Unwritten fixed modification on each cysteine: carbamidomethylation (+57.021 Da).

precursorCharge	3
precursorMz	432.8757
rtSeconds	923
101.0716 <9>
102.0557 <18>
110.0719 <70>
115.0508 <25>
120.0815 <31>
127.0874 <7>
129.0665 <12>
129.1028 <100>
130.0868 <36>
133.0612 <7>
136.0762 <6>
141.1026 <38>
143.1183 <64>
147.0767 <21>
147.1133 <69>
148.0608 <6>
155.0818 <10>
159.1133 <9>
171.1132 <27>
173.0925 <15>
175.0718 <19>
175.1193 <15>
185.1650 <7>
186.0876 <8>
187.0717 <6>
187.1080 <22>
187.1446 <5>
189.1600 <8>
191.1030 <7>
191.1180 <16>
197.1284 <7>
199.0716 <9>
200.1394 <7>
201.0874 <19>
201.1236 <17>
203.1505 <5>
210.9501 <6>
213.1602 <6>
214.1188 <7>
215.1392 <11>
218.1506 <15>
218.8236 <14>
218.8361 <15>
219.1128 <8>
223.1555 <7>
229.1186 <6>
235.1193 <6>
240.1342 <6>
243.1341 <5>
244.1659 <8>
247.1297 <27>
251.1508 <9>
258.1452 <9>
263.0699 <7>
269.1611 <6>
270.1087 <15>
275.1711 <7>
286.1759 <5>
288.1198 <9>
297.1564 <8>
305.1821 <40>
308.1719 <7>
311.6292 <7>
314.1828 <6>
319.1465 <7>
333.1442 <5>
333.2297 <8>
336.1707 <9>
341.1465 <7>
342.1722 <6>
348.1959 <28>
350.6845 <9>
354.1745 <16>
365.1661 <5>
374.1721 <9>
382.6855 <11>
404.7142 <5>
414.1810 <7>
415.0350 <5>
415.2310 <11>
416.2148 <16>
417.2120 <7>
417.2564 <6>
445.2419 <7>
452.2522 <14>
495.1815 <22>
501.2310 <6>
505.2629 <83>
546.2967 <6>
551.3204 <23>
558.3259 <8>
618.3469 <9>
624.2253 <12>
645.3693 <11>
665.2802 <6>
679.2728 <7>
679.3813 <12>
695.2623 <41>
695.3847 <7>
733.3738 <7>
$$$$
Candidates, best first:
  SSK(+114.04)M(+15.99)DLAESAK: firm
Modifications: a diglycine remnant of ubiquitin on K3 and oxidation on M4; Calculated monoisotopic mass: 1295.6027 Da; Precursor mass error: +2.0 ppm; Explained intensity: 33%; Cleavages seen: 8 of 10; Species: Homo sapiens; Measured neutral mass: 1295.605 Da; Residues the ladder does not order: A7-E8
Identified fragments:
- 102.06: Imm-E
- 129.10: y1-18
- 130.09: y1-17
- 147.08: a2
- 147.11: y1
- 175.07: b2
- 200.14: y2-18
- 201.12: y2-17
- 218.15: y2
- 270.11: internal AES-18
- 288.12: internal AES
- 305.18: y3
- 416.21: y4-18
- 417.21: b3
- 505.26: y5
- 618.35: y6
- 679.27: b5
- 733.37: y7

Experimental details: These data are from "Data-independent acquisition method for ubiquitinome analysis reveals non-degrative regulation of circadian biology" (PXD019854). The sample is from Homo sapiens. Experimental condition: strain: U2OS; material: cells; treatment: MG132 (proteasome inhibitor); dose: 10 µM; time: 4 h; medium: DMEM with 10% fetal bovine serum; extract: diGly (K-ε-GG) antibody enrichment; fraction: pool P2. The proteins were cleaved with trypsin. Which instrument and fragmentation? Q Exactive and HCD.